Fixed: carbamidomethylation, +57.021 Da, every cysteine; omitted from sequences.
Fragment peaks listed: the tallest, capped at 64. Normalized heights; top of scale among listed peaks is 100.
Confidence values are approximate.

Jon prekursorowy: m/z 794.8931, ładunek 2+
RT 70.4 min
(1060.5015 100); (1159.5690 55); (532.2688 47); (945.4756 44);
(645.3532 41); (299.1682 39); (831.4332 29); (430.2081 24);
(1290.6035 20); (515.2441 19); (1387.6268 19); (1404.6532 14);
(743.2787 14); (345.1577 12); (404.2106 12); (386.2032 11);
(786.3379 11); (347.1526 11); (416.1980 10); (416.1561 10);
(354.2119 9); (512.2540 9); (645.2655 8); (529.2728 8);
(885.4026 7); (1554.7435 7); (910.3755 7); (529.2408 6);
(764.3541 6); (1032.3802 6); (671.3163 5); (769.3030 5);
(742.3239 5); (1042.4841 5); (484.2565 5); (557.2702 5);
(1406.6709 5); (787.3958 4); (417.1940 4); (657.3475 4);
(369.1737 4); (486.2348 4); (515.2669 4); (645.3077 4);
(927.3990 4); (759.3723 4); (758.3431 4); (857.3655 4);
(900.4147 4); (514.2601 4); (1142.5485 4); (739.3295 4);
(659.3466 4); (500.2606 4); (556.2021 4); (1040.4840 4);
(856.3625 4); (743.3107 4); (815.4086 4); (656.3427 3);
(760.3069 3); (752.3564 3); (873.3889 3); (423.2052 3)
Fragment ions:
1060.5015  y_8
1159.5690  y_9
532.2688  y_4
945.4756  y_7
645.3532  y_5
299.1682  b_3
831.4332  y_6
430.2081  b_4
1290.6035  y_10
515.2441  y_4-NH3
1387.6268  y_11-NH3
1404.6532  y_11
345.1577  internal NMV
404.2106  y_3
386.2032  y_3-H2O
416.1561  internal DNW
512.2540  b_5-NH3
529.2728  b_5
529.2408  internal DNWL
1042.4841  y_8-H2O
557.2702  internal WLQE
927.3990  b_8-NH3
759.3723  y_12++
758.3431  b_7
514.2601  y_4-H2O
1142.5485  y_9-NH3
1040.4840  b_9-NH3
Sequences that fit:
* ALNMVDNWLQEQK, 99%
Calculated mass: 1587.7715 Da
Cleavages seen: 10 of 12
Protein match: Sulfhydryl oxidase (LOC113107130, A0A6P6PYT6)
Precursor neutral mass: 1587.772 Da

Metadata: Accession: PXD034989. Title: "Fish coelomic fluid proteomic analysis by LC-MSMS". Proteolytic enzyme: trypsin. Acquisition was done on timsTOF Pro.